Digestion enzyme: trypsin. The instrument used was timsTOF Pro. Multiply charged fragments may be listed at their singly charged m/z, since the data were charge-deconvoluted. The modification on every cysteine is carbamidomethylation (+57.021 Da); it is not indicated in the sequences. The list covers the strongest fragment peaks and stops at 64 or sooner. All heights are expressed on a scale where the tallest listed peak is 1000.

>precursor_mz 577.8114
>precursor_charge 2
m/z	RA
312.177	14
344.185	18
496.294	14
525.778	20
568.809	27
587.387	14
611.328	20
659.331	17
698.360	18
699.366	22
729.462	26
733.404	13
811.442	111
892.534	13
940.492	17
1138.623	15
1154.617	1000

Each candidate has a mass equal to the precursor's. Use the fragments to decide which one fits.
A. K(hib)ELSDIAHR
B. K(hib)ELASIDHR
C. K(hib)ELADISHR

A: K(hib)ELSDIAHR. Matches among the b and y ions: 8 for A, 5 for B and 5 for C.

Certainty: 90%
Assigned peaks: 312.177 y2 | 344.185 b2 | 496.294 y4 | 568.809 parent-H2O++ | 611.328 y5 | 659.331 b5 | 698.360 y6 | 811.442 y7 | 940.492 y8 | 1154.617 parent